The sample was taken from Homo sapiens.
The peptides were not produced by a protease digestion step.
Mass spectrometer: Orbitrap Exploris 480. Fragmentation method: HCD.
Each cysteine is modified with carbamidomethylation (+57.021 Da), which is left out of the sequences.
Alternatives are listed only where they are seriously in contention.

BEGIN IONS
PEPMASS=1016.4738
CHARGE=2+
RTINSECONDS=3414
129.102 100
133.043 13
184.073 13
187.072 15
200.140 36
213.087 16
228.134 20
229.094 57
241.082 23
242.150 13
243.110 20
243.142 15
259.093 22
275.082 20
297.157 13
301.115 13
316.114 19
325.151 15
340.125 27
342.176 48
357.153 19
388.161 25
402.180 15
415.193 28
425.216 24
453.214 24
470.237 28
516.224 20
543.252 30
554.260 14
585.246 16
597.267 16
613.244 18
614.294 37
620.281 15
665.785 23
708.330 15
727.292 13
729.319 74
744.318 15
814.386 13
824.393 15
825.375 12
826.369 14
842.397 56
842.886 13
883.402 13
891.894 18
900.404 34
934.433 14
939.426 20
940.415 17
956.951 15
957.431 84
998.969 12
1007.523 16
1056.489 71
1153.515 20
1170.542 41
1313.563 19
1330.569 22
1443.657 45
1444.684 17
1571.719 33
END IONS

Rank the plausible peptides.
GGKGDQADLDVNCLQNNLT [99%]

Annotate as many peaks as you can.
133.043 is Imm-C(cam); 187.072 is int(AD); 200.140 is int(NL-CO); 228.134 is int(NL); 229.094 is int(NN); 242.150 is int(LQ); 243.110 is int(QN); 243.142 is b3; 275.082 is int(NC); 301.115 is int(GDQ); 342.176 is int(NNL); 357.153 is int(QNN); 402.180 is int(CLQ); 415.193 is b5; 470.237 is int(LQNN); 516.224 is int(NCLQ); 543.252 is b6; 597.267 is b7-NH3; 614.294 is b7; 665.785 is b13²⁺; 729.319 is b8; 824.393 is b9-H2O; 825.375 is b9-NH3; 842.397 is b9; 891.894 is b17-NH3²⁺; 900.404 is b17²⁺; 939.426 is b10-H2O; 940.415 is b10-NH3; 956.951 is b18²⁺; 957.431 is b10; 1056.489 is b11; 1153.515 is b12-NH3; 1170.542 is b12; 1313.563 is b13-NH3; 1330.569 is b13; 1443.657 is b14; 1571.719 is b15